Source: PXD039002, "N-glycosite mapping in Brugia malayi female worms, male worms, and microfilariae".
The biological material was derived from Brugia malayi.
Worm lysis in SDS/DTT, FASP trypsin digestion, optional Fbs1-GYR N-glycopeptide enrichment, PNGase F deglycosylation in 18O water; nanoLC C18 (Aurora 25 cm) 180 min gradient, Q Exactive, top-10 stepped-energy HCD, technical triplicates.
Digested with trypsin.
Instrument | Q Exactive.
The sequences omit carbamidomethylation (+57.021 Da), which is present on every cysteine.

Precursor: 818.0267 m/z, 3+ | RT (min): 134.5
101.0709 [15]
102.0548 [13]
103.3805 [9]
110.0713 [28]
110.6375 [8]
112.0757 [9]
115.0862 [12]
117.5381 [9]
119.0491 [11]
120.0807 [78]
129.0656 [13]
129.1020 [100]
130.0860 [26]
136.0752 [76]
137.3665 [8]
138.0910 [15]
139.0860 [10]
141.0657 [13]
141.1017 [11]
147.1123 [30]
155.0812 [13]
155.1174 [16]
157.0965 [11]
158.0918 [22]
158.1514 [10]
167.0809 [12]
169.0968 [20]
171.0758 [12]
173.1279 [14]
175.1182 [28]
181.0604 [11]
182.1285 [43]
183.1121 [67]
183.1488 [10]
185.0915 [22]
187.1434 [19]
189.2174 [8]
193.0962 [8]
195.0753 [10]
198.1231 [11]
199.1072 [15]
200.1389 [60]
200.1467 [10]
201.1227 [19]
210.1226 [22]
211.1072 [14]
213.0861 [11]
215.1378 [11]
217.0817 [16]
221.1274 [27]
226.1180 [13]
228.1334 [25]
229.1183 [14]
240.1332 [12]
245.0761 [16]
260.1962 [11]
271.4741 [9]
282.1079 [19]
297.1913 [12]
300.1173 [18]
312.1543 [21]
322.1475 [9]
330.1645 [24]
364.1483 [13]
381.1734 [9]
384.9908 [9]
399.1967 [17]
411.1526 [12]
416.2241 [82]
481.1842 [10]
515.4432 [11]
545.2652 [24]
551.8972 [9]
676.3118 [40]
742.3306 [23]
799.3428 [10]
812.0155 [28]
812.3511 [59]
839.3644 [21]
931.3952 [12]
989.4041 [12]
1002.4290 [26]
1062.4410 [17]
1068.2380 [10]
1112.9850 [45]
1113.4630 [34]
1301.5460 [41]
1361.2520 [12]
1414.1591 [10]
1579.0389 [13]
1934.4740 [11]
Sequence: QVTFDESSKEPSDYYMEPSGR - confident, 99%
Theoretical neutral mass: 2451.0536 Da | Explained intensity: 51% | Cleavages seen: 10 of 20 | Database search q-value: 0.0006 | Precursor neutral mass: 2451.058 Da | Order taken from the database: Q1-V2, F4-D5, E6-E10, P11-D13, P18-G20
Fragment matches:
* 101.0709 = a1
* 102.0548 = immonium E
* 120.0807 = immonium F
* 136.0752 = immonium Y
* 157.0965 = PS-CO internal
* 158.0918 = y1-NH3
* 167.0809 = PS-H2O internal
* 173.1279 = VT-CO internal
* 175.1182 = y1
* 183.1121 = VT-H2O internal
* 185.0915 = PS internal
* 200.1389 = a2
* 201.1227 = VT internal
* 210.1226 = b2-H2O
* 211.1072 = b2-NH3
* 217.0817 = ES internal
* 228.1334 = b2
* 245.0761 = DE internal
* 282.1079 = PSD-H2O internal
* 300.1173 = PSD internal
* 312.1543 = b3-NH3
* 364.1483 = TFD internal
* 399.1967 = y4-NH3
* 416.2241 = y4
* 545.2652 = y5
* 676.3118 = y6
* 812.0155 = precursor-H2O^3+
* 812.3511 = precursor-NH3^3+
* 839.3644 = y7
* 931.3952 = y16^2+
* 1002.4290 = y8
* 1062.4410 = y18^2+
* 1301.5460 = y11